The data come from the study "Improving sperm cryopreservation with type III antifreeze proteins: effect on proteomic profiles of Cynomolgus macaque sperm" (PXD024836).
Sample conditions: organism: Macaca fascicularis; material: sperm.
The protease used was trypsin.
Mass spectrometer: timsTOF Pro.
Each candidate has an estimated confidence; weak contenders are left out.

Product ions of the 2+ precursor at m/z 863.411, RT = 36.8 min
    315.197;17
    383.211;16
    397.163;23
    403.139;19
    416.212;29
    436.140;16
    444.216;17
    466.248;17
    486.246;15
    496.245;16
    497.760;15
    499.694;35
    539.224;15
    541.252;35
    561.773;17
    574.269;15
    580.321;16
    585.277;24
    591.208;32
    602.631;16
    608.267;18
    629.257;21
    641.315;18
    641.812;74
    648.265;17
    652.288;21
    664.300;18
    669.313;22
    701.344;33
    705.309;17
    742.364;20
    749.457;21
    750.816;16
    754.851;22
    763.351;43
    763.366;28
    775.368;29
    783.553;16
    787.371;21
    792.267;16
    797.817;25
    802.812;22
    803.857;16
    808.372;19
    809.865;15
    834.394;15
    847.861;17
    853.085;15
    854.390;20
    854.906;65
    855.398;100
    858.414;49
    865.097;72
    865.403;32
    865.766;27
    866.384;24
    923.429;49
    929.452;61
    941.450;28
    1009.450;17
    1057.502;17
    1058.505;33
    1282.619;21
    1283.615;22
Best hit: LSENPQQAASSFGPHR [near certain, 99%]
Modified residues: none
Chemical formula: C73H112N24O25
Matched intensity: 31%
Cleavage: one end was not made by the enzyme
Residues the ladder does not order: L1-S2, E3-N4, S10-F12, G13-R16
Fragment matches: 466.248 is y4, 787.371 is y7, 858.414 is y8, 929.452 is y9, 1057.502 is y10, 1282.619 is y12, 641.812 is y12^2, 763.351 is y14^2, 541.252 is b5, 669.313 is b6, 754.851 is y14-NH3^2, 652.288 is b6-NH3, 1009.450 is b10-NH3, 854.906 is precursor-NH3^2, 496.245 is internal PQQAA, 1283.615 is y12+i